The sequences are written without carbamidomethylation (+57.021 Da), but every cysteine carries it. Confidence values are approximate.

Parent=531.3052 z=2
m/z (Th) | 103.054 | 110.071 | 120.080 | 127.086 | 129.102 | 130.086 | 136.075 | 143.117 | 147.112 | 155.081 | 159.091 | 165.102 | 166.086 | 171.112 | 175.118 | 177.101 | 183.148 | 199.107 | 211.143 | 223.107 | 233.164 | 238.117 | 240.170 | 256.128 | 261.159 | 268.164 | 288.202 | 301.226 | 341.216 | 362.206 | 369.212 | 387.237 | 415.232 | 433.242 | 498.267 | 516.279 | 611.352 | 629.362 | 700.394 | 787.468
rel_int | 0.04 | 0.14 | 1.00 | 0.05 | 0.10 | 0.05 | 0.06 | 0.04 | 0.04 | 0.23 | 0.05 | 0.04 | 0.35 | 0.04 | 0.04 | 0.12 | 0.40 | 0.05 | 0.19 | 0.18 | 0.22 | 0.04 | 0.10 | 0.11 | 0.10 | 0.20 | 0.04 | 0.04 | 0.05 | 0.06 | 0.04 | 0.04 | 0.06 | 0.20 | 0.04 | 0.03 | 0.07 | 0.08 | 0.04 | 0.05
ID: FITPGIPIGF - very high, 99%
Calculated mass: 1060.5957 Da | Error: +0.1 ppm | Cleavages seen: 6 of 9 | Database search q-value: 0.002
Assigned peaks: 166.09 y1, 223.11 y2, 433.24 y4, 700.39 y7, 261.16 b2, 362.21 b3, 516.28 b5, 629.36 b6, 415.23 y4-H2O, 498.27 b5-H2O, 611.35 b6-H2O, 233.16 a2, 127.09 internal PG-CO, 143.12 internal GI-CO, 155.08 internal PG, 171.11 internal GI, 183.15 internal IP-CO, 199.11 internal TP, 211.14 internal IP, 238.12 internal TPG-H2O, 256.13 internal TPG, 268.16 internal PGI, 369.21 internal ITPG, 120.08 F immonium

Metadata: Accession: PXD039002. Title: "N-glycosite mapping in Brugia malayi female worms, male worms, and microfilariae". The origin of the sample is Brugia malayi. The sample: material: microfilariae; time: microfilariae; treatment: PNGase F deglycosylation in 18O water; extract: total tryptic peptides (no enrichment). Digestion was done with trypsin. Note that the data were acquired on Q Exactive with HCD fragmentation.